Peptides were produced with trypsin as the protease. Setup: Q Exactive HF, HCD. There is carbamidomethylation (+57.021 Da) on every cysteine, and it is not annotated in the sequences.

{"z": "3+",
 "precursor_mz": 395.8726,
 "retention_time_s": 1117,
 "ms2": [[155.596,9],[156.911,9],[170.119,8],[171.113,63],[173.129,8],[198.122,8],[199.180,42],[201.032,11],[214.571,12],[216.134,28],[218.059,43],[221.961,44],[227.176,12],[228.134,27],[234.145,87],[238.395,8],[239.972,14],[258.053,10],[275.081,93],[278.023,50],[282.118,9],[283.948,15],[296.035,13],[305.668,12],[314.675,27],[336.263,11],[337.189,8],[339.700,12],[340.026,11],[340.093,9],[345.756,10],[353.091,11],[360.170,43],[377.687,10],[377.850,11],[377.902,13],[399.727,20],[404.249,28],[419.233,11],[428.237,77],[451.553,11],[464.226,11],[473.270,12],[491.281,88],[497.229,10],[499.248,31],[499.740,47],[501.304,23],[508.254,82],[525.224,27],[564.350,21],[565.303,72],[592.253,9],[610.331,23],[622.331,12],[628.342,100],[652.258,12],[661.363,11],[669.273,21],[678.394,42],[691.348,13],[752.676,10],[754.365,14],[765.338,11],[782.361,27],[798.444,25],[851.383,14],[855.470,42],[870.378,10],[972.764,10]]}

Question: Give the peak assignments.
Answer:
| m/z | ion |
|---|---|
| 171.113 | b2 |
| 216.134 | y2-H2O |
| 218.059 | internal CG |
| 228.134 | internal GGI |
| 234.145 | y2 |
| 275.081 | internal CGG |
| 282.118 | internal HSG |
| 305.668 | y6-H2O++ |
| 314.675 | y6++ |
| 399.727 | y8++ |
| 404.249 | y4 |
| 419.233 | y9-H2O++ |
| 428.237 | y9++ |
| 473.270 | y5-H2O |
| 491.281 | y5 |
| 499.248 | y10-H2O++ |
| 499.740 | y10-NH3++ |
| 508.254 | y10++ |
| 610.331 | y6-H2O |
| 628.342 | y6 |
| 754.365 | a8 |
| 782.361 | b8 |
| 798.444 | y8 |
| 855.470 | y9 |

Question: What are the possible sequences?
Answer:
* GLCGGIHSGLSK | 99%

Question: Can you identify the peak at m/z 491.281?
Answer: What appears at m/z 491.281 is y5, namely the last 5 residues (SGLSK), charge 1+.

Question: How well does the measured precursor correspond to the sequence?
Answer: Calc. m/z 395.8730, error -1.0 ppm.